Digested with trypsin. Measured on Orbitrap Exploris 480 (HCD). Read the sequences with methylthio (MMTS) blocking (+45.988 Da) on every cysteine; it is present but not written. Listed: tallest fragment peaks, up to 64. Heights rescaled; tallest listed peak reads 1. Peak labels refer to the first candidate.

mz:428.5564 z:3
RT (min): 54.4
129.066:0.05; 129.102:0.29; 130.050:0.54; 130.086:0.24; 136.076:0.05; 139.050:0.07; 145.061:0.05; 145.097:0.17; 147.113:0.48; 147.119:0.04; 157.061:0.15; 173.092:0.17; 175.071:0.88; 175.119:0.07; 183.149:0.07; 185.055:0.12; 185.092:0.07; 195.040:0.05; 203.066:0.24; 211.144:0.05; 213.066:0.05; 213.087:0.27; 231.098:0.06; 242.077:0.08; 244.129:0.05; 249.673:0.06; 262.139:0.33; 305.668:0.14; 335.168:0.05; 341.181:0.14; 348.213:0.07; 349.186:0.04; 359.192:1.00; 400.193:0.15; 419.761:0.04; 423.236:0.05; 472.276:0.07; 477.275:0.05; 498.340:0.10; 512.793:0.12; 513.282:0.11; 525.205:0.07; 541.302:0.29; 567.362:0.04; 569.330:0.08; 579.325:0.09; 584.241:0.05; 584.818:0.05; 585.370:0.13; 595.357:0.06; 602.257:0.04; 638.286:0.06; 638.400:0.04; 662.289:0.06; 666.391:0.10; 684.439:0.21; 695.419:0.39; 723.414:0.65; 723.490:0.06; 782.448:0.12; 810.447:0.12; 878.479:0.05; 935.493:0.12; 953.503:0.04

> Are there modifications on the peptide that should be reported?
Modifications to report: none.

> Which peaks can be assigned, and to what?
129.066 (int(GA)), 129.102 (y1-H2O), 130.086 (y1-NH3), 145.061 (int(SG)), 147.113 (y1), 175.071 (a2), 183.149 (int(LP-CO)), 185.055 (b2-H2O), 185.092 (int(PD-CO)), 203.066 (b2), 211.144 (int(LP)), 213.087 (int(PD)), 242.077 (b3-H2O), 244.129 (y2-H2O), 262.139 (y2), 341.181 (y3-H2O), 359.192 (y3), 400.193 (int(GADR)), 419.761 (y7^2), 472.276 (y4), 477.275 (y8^2), 512.793 (y9^2), 541.302 (y10^2), 569.330 (y5), 584.241 (b6-H2O), 584.818 (y11^2), 602.257 (b6)

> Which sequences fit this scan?
DSGADRLPLPDK (99%)